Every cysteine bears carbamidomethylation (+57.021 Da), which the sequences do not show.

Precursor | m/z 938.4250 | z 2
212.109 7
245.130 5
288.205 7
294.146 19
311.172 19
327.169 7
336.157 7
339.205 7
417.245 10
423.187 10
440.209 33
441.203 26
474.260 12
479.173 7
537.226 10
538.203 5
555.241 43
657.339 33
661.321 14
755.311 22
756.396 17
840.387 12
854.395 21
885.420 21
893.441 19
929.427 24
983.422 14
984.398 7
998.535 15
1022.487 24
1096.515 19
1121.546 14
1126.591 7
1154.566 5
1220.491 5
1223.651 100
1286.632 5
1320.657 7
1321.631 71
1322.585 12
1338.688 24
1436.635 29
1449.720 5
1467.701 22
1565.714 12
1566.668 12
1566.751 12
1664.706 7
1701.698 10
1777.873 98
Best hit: NPVEDPQLEVGGS[Phospho]GEIR
Estimated confidence: confident
Alternatives: none close
PTMs: phosphorylation on S13; Precursor mass error: -3.0 ppm; Intensity explained: 69%; Bonds covered: 10 of 16; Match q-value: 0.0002
Peak annotations:
212.109 7 unassigned
245.130 5 unassigned
288.205 7 y2+
294.146 19 b3-NH3+
311.172 19 b3+
327.169 7 unassigned
336.157 7 unassigned
339.205 7 internal PQL
417.245 10 y3+
423.187 10 b4-NH3+
440.209 33 b4+
441.203 26 unassigned
474.260 12 y4+
479.173 7 unassigned
537.226 10 b5-H2O+
538.203 5 unassigned
555.241 43 b5+
657.339 33 y7-H3PO4+
661.321 14 y12++
755.311 22 y7+
756.396 17 y8-H3PO4+
840.387 12 unassigned
854.395 21 unassigned
885.420 21 unassigned
893.441 19 b8+
929.427 24 prec-H2O++
983.422 14 y9+
984.398 7 unassigned
998.535 15 y10-H3PO4+
1022.487 24 b9+
1096.515 19 y10+
1121.546 14 b10+
1126.591 7 y11-H3PO4+
1154.566 5 unassigned
1220.491 5 unassigned
1223.651 100 y12-H3PO4+
1286.632 5 unassigned
1320.657 7 unassigned
1321.631 71 y12+
1322.585 12 unassigned
1338.688 24 y13-H3PO4+
1436.635 29 y13+
1449.720 5 unassigned
1467.701 22 y14-H3PO4+
1565.714 12 y14+
1566.668 12 unassigned
1566.751 12 y15-H3PO4+
1664.706 7 unassigned
1701.698 10 unassigned
1777.873 98 unassigned

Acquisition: Source organism: Arabidopsis thaliana. The peptides result from digestion with trypsin. Instrument | TripleTOF 5600.